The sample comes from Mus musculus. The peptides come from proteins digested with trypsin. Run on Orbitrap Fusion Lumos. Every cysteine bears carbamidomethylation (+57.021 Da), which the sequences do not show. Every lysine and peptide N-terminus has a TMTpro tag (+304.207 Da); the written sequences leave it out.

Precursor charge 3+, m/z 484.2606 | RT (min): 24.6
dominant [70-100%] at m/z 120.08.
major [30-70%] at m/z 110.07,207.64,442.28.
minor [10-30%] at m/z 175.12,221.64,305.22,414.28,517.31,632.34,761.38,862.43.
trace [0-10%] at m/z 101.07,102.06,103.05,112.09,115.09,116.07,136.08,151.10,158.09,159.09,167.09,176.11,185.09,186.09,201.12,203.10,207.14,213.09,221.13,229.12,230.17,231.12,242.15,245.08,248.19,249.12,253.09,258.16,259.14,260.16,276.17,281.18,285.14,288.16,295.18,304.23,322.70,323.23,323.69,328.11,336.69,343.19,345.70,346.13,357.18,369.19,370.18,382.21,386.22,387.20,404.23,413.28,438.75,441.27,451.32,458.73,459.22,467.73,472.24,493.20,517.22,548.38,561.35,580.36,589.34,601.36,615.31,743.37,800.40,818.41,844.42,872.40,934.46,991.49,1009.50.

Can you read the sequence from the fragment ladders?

Precursor at m/z 484.2606 and 3+, hence neutral mass 1449.760 Da.

y series, reading in from the C-terminus, initial value water plus a proton (19.018):
y1 175.12: +156.10 = R
y2 276.17: +101.05 = T
y3 404.23: +128.06 = Q
y4 517.31: +113.08 = L/I
y5 632.34: +115.03 = D
y6 761.38: +129.04 = E
y7 862.43: +101.05 = T
y8 1009.50: +147.07 = F
Step from the last y ion to MH+: 441.27 = H with the terminal +304.21

b series, N-terminal residue first, counted from a proton (1.007):
b1 442.28: +441.27 = H with the terminal +304.21
b2 589.34: +147.06 = F
b 934.46: +345.12 = an unassigned stretch

matched_peptide = HFTEDIQTR; calculated_mass = 1449.754 Da. The mass differences alone cannot distinguish L from I.

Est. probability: 99%
Matched peaks: 101.07 -> imm(Q), 102.06 -> imm(E), 110.07 -> imm(H), 112.09 -> imm(R-NH3), 120.08 -> imm(F), 158.09 -> y1-NH3, 175.12 -> y1, 201.12 -> DI-CO internal, 221.13 -> FT-CO internal, 221.64 -> b1 2+, 229.12 -> DI internal, 231.12 -> FT-H2O internal, 242.15 -> IQ internal, 245.08 -> ED internal, 249.12 -> FT internal, 258.16 -> y2-H2O, 276.17 -> y2, 295.18 -> b2 2+, 305.22 -> whole tag, 328.11 -> TED-H2O internal, 336.69 -> b3-H2O 2+, 345.70 -> b3 2+, 346.13 -> TED internal, 357.18 -> DIQ internal, 386.22 -> y3-H2O, 387.20 -> y3-NH3, 404.23 -> y3, 414.28 -> a1, 442.28 -> b1, 458.73 -> b5-H2O 2+, 467.73 -> b5 2+, 493.20 -> FTED internal, 517.31 -> y4, 561.35 -> a2, 589.34 -> b2, 615.31 -> y5-NH3, 632.34 -> y5, 743.37 -> y6-H2O, 761.38 -> y6, 844.42 -> y7-H2O, 862.43 -> y7, 934.46 -> b5, 991.49 -> y8-H2O, 1009.50 -> y8